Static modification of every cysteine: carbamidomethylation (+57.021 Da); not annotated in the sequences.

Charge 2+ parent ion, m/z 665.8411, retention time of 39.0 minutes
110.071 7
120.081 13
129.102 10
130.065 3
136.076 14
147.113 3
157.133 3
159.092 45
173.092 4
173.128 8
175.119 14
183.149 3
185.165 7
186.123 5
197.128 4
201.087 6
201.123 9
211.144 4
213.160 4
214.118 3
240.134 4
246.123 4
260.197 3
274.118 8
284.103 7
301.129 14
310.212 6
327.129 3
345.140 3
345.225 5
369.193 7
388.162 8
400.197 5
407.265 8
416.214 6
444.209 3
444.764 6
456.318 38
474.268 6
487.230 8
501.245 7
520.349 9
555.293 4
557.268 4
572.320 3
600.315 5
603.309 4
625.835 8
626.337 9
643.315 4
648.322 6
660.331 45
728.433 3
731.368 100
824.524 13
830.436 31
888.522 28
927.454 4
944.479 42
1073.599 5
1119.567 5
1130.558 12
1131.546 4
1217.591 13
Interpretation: ISWNVAGEEAVR, 99%
Mods: none
Chemical formula: C58H91N17O19
Bond coverage: 10 of 11
Precursor neutral mass: 1329.668 Da
Marked peaks:
y_7: 731.368
y_6: 660.331
W immonium: 159.092
y_9: 944.479
y_8: 830.436
y_1: 175.119
WN internal: 301.129
y_11: 1217.591
y_10: 1130.558
b_2: 201.123
SWN internal: 388.162
SWNV internal: 487.230
SW internal: 274.118
a_2: 173.128
b_4: 501.245
b_3-18: 369.193
y_4: 474.268
EA internal: 201.087
b_5: 600.315
WNV internal: 400.197
y_3: 345.225
NV-28 internal: 186.123
y_10-17^2: 557.268
y_5: 603.309
SW-28 internal: 246.123
EA-28 internal: 173.092
y_9-17: 927.454
a_5: 572.320
NV internal: 214.118

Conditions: Enzyme: trypsin. Acquired on Orbitrap Exploris 480 with HCD.